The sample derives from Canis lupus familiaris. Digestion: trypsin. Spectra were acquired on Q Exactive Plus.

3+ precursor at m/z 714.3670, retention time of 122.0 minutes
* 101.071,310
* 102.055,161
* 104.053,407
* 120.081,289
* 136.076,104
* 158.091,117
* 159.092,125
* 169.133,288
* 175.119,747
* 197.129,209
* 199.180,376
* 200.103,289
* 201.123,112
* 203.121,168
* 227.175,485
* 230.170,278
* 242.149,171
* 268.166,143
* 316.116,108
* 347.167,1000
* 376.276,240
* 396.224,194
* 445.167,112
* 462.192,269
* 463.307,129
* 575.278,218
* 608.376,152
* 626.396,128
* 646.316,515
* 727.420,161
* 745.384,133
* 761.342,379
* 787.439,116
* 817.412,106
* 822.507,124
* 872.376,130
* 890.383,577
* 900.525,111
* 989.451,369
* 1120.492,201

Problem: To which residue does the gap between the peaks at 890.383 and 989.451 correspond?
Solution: Observed 99.068, residue mass 99.068, matched to valine (V).

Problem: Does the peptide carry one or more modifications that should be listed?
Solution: None.

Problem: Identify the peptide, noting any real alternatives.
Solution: ILLQGTPVAQMVEDAIDGDR - 0.99

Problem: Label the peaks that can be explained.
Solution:
ion	m/z
y1	175.119
y3	347.167
y4	462.192
y5	575.278
y6	646.316
y7	761.342
y8	890.383
y9	989.451
y10	1120.492
b2	227.175
b8	822.507
y1-NH3	158.091
y4-NH3	445.167
y8-H2O	872.376
b6-H2O	608.376
a2	199.180
PV-CO internal	169.133
PV internal	197.129
AQ internal	200.103
LQ internal	242.149
PVA internal	268.166
EDA internal	316.116
PVAQ internal	396.224
immonium Q	101.071
immonium E	102.055
immonium M	104.053

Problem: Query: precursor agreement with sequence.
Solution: The error is -2.0 ppm, given a calculated m/z of 714.3684.

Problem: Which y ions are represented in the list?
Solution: y1, y3, y4, y5, y6, y7, y8, y9 and y10.

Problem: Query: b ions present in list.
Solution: b2 and b8.

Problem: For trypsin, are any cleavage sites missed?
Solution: No, none.